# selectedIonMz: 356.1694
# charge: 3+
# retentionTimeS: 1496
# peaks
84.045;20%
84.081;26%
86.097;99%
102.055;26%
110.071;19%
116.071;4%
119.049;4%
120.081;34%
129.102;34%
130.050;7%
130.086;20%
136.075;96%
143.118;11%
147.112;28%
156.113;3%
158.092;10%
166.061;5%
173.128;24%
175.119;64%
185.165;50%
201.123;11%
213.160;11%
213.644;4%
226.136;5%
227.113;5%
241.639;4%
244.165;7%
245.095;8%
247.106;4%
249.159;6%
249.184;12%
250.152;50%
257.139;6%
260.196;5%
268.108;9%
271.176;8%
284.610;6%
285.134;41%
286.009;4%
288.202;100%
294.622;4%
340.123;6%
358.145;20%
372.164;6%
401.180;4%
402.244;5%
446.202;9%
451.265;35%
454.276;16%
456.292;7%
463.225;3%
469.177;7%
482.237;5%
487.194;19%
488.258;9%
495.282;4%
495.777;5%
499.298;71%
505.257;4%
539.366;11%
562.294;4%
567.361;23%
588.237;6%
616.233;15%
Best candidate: FHSDEYIR
How sure: 0.99
Alternative assignments: none found
Formula: C48H67N13O15; Calculated mass: 1065.4880 Da; Intensity explained: 53%; Bond coverage: 6 of 7; From protein: Histone deacetylase (A0A7M6UDB5); Position in protein: 67-74
Labelled peaks: 288.202 = y2, 86.097 = imm(L/I), 136.075 = imm(Y), 175.119 = y1, 285.134 = b2, 451.265 = y3, 120.081 = imm(F), 102.055 = imm(E), 84.045 = imm(E-H2O), 487.194 = b4, 110.071 = imm(H), 616.233 = b5, 158.092 = y1-NH3, 271.176 = y2-NH3, 469.177 = b4-H2O, 257.139 = a2, 588.237 = a5, 340.123 = int. HSD, 372.164 = b3, 226.136 = y3 2+, 562.294 = y4-H2O

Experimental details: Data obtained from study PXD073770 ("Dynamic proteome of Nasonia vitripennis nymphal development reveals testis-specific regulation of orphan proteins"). The sample was taken from Nasonia vitripennis. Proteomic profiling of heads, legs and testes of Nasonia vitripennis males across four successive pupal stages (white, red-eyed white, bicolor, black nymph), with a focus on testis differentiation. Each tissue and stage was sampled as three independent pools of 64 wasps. The protease here was trypsin. Instrument | Q Exactive HF.